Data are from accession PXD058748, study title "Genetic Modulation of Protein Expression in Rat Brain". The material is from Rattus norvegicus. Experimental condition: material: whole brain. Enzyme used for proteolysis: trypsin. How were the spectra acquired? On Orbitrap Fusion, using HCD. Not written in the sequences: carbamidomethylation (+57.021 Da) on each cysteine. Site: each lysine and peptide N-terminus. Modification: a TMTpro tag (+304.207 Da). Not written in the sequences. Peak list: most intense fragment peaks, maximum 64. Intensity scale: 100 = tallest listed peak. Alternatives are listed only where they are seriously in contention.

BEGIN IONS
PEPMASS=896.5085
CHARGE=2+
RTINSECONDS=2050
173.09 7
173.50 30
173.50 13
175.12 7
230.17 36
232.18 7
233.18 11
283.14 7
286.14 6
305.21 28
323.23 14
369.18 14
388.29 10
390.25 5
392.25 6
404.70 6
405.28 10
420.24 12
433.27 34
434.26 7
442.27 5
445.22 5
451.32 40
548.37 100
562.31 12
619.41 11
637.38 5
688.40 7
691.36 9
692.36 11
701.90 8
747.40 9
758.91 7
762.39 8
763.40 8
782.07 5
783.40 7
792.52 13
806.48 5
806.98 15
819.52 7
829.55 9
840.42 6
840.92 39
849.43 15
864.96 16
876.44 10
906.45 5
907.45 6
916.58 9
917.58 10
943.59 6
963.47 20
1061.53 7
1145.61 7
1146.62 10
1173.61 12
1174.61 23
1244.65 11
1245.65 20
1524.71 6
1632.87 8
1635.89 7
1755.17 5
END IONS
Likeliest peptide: QEEASGGPLAPK 0.99
Elemental formula: C66[13C]14H132N16[15N]4O25; Theoretical neutral mass: 1791.0024 Da
Identified fragments: 305.21 intact tag; 405.28 a1; 433.27 b1; 451.32 y1; 548.37 y2; 562.31 b2; 619.41 y3; 691.36 b3; 762.39 b4; 829.55 y5; 849.43 b5; 906.45 b6; 943.59 y7; 963.47 b7; 1145.61 a9; 1173.61 b9; 1244.65 b10